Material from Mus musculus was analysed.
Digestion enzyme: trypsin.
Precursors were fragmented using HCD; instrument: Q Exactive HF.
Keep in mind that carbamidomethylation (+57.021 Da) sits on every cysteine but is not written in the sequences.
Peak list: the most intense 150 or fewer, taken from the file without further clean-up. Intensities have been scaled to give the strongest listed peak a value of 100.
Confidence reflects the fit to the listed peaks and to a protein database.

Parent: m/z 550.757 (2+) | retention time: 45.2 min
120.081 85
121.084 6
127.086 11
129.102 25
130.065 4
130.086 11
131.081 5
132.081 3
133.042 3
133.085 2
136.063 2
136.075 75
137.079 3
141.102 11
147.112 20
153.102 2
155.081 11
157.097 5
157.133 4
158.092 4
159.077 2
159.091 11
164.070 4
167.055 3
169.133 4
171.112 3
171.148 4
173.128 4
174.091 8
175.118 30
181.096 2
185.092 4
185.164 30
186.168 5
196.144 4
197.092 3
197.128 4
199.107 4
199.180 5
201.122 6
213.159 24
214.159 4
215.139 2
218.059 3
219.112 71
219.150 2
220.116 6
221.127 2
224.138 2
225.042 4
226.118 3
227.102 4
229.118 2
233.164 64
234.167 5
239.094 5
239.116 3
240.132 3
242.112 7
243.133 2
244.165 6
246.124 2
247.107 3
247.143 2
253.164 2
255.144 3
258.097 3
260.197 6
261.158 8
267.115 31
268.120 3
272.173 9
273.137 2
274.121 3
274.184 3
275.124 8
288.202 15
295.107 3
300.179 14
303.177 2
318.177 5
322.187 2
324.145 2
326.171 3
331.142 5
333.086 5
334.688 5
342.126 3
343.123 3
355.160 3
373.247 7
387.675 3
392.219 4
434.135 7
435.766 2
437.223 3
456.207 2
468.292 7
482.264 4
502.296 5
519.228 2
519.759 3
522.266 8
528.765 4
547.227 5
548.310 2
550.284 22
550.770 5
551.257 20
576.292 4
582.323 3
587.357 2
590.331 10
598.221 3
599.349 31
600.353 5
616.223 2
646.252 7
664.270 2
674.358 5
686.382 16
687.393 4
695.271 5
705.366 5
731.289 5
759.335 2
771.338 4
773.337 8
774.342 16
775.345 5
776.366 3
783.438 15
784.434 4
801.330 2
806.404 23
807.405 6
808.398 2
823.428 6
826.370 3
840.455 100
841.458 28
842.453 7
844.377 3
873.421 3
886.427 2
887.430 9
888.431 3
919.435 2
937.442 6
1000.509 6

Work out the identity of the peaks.
147.11 y1 +K
260.20 y2 +L
590.33 y5 +GCL
705.37 y6 +D
806.40 y7 +T
937.44 y8 +M
295.11 b2 +YM
129.10 y1-H2O
130.09 y1-NH3
919.44 y8-H2O
267.12 a2
133.04 imm. C(cam)
136.08 imm. Y
137.08 imm. Y 13C
268.12 a2 13C
807.41 y7 13C

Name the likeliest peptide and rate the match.
YMTDGCLLK
Estimated probability: 99%
Apparently also in the isolation window: FIGPSPEVVR, charge 2, m/z 550.81; its peaks: y1 175.12, b2 261.16, y2 274.18, y4 502.30, y5 599.35, y6 686.38, y7 783.44, y8 840.46